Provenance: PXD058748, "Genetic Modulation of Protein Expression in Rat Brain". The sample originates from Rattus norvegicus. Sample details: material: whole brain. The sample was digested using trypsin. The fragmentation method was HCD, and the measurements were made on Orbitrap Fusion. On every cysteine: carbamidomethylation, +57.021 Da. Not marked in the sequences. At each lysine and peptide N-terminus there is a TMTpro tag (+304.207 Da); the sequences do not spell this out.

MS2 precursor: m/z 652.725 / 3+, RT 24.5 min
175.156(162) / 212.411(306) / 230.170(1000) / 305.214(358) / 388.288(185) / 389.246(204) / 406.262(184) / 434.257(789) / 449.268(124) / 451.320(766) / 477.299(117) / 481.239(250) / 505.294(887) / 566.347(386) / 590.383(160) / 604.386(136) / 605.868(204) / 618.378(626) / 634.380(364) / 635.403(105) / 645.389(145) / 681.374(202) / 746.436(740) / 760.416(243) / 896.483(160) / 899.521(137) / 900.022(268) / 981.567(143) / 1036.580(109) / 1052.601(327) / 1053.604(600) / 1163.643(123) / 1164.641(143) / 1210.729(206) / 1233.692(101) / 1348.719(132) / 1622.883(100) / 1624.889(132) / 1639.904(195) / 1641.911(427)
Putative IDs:
#1 EAIQPKDDK: 99%
Modifications: only the fixed ones; Formula: C68[13C]21H149N15[15N]6O26; Monoisotopic mass: 1955.1509 Da; Matched intensity: 50%; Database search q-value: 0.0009; Organism: Rattus norvegicus
Annotated peaks:
mz,ion
305.21,cleaved tag
406.26,a1
434.26,b1
451.32,y1
477.30,a2
505.29,b2
566.35,y2
590.38,a3
605.87,y5^2+
618.38,b3
645.39,internal PKD
681.37,y3
746.44,b4
760.42,internal PKDD
1210.73,y5